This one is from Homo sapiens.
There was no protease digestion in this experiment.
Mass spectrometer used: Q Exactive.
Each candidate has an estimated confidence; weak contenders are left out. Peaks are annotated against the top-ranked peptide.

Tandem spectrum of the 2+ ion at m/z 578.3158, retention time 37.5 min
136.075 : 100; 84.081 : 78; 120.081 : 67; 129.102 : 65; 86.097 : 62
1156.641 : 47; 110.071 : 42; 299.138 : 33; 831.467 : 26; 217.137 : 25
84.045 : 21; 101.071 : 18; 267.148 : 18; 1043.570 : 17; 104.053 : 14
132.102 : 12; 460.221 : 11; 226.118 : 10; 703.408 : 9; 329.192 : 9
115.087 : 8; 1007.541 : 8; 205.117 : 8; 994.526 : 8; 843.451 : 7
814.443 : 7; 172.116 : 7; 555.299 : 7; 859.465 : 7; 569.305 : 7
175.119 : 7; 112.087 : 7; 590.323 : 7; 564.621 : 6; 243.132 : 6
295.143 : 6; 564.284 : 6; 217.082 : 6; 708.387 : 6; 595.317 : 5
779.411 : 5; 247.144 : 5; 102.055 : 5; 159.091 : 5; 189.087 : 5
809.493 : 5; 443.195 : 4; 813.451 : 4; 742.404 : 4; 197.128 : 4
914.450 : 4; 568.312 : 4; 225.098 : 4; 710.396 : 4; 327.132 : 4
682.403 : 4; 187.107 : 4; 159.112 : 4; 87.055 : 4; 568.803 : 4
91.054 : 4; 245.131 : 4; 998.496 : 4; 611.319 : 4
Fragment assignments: [(136.08, "immonium Y"), (84.08, "immonium K-NH3"), (86.10, "immonium L/I"), (84.05, "immonium Q-NH3"), (101.07, "immonium Q"), (132.10, "y1"), (460.22, "y4"), (569.31, "precursor-H2O++"), (443.20, "y4-NH3"), (568.31, "YLKY internal")]
Proposed peptide: KYLKYPQCL (80%)
Neutral mass: 1154.617 Da